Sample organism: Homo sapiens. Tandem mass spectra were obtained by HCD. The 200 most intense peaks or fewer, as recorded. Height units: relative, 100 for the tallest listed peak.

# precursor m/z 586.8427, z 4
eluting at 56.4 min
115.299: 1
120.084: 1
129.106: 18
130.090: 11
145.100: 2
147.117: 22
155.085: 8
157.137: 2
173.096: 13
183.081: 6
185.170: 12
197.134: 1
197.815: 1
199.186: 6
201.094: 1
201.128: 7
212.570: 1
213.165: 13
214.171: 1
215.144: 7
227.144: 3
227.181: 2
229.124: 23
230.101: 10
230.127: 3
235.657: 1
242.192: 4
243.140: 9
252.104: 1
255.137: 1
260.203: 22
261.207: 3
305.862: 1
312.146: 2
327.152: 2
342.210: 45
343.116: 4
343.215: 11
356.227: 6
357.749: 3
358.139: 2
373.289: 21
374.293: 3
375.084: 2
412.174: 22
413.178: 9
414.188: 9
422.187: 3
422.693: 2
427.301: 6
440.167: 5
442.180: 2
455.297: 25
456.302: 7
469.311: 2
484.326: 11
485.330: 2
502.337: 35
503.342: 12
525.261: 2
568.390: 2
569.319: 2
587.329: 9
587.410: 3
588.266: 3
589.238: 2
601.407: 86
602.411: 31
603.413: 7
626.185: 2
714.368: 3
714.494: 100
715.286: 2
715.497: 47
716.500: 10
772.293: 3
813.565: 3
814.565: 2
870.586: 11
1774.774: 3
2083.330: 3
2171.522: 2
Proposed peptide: QKPMTKTSVKALC(+57.02)RLVELLK with an M+1 precursor
ID confidence: 0.50
Also possible: Q(+0.98)KPMTKTSVKALC(+57.02)RLVELLK (prob. 0.10)
Deamidation and a 13C precursor both add about 1 Da.
Observed mass: 2343.342 Da (M+1 peak)
Peak annotations, assuming the first:
y6(2+): 357.749
y7: 870.586